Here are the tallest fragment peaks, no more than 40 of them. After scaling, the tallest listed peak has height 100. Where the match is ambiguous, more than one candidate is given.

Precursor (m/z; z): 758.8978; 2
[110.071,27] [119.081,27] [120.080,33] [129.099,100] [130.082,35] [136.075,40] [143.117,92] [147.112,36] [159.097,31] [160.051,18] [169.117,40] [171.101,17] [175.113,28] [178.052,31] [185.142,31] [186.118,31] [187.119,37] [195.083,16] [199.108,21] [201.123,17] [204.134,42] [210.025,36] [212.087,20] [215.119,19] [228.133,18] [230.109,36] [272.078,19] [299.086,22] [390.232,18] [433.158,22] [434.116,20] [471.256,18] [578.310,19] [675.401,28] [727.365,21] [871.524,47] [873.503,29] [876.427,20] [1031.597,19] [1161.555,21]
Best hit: (cam)-LGKDAVEDLESVGK
Est. probability: 0.55
Identified fragments: 147.112 y1, 204.134 y2, 390.232 y4, 876.427 y8, 1161.555 y11, 228.133 b2, 471.256 b4, 143.117 a1

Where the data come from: The sample was taken from Mus musculus. Sample conditions: extract: anti-Kv1.2 immunoprecipitate (CHAPS-solubilised). Digestion was done with trypsin. Measured on Q Exactive.